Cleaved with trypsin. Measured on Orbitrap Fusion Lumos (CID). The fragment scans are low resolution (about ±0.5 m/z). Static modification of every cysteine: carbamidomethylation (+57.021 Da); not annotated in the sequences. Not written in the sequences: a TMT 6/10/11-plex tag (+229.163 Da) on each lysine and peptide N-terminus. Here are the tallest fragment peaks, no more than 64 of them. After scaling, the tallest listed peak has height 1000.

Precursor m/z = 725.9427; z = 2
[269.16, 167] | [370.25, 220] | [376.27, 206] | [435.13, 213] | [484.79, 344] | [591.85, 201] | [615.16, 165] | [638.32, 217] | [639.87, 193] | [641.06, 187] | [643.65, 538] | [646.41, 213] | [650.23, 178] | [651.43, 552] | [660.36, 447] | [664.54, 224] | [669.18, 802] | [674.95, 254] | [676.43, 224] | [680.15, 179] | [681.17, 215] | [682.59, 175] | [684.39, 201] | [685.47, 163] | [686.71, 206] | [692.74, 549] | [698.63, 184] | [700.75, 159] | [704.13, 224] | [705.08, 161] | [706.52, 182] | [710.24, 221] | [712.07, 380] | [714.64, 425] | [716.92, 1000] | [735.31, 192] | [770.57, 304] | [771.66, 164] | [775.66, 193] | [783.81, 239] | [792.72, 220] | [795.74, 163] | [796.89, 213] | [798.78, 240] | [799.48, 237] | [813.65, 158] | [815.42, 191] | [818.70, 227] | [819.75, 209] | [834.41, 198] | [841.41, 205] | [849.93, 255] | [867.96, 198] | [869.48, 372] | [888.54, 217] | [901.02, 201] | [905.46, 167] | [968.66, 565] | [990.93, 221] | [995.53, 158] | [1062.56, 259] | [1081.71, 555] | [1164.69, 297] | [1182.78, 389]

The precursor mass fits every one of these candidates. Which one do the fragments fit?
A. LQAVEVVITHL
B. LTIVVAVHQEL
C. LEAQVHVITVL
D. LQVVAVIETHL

Choice A, LQAVEVVITHL. Number of matched b and y ions: 10 for A, 3 for B, 3 for C and 6 for D.

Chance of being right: 0.99
Assignments: 716.92 [prec-H2O++]; 968.66 [b7+]; 1081.71 [b8+]; 660.36 [b10++]; 1182.78 [b9+]; 869.48 [b6+]; 770.57 [b5+]; 1164.69 [b9-H2O+]; 370.25 [y3+]; 269.16 [y2+]; 771.66 [b5+ isotope]